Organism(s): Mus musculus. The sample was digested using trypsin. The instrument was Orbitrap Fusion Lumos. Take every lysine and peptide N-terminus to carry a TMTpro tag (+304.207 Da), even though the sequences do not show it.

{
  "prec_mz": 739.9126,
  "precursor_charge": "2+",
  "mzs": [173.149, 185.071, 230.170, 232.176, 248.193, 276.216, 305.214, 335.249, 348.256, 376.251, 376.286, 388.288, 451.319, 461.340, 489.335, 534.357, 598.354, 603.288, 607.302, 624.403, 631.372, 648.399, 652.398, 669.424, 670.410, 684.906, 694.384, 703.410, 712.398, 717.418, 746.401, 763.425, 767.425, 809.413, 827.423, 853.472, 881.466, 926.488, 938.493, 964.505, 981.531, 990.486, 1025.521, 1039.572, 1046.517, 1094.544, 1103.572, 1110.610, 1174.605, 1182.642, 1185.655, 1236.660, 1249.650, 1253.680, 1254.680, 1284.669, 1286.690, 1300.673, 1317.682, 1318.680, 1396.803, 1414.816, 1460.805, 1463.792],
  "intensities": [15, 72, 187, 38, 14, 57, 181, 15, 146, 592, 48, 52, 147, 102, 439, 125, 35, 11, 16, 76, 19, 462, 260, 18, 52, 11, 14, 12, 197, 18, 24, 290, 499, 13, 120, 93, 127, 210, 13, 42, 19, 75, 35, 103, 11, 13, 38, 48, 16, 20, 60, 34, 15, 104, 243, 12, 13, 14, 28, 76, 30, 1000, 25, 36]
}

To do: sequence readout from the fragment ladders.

The neutral mass calculated from the precursor m/z 739.9126 and charge 2+ is 1477.811 Da.

We read the y series from the C-terminus, starting from water plus a proton (19.018):
y1 451.319: +432.301 = K(+304.21)
y2 598.354: +147.035 = M(+15.99)
y3 712.398: +114.044 = N
y4 827.423: +115.025 = a gap consistent with D
y5 990.486: +163.063 = Y
y6 1103.572: +113.086 = L/I
The whole peptide (MH+) lies 375.25 above the last y ion, matching A with the terminal +304.21

b ions, from the N-terminus, starting at a proton (1.007):
b1 376.251: +375.244 = A with the terminal +304.21
b2 489.335: +113.084 = L/I
b3 652.398: +163.063 = Y
b4 767.425: +115.027 = a gap consistent with D
b5 881.466: +114.041 = N
Remaining mass between the last b ion and MH+ - H2O: 579.34 = a mass that would fit K(+304.21) + M(+15.99)

Partial sequence: ALY(115.027 Da)NM[Oxidation]K. I and L are not distinguished.

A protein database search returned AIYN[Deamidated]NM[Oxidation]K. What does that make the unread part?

115.027: N[Deamidated], 115.027 by calculation
The peptide's calculated mass is 1477.810 Da.

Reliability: 99%
Peak labels: {"cleaved tag": 305.214, "a1": 348.256, "b1": 376.251, "y1": 451.319, "a2": 461.340, "b2": 489.335, "y2-CH4SO": 534.357, "y2": 598.354, "a3": 624.403, "y3-CH4SO": 648.399, "b3": 652.398, "y3-H2O": 694.384, "y3": 712.398, "y4-CH4SO": 763.425, "b4": 767.425, "y4-H2O": 809.413, "y4": 827.423, "a5": 853.472, "b5": 881.466, "y5-CH4SO": 926.488, "b6-CH4SO": 964.505, "y5": 990.486, "y6-CH4SO": 1039.572, "y6": 1103.572}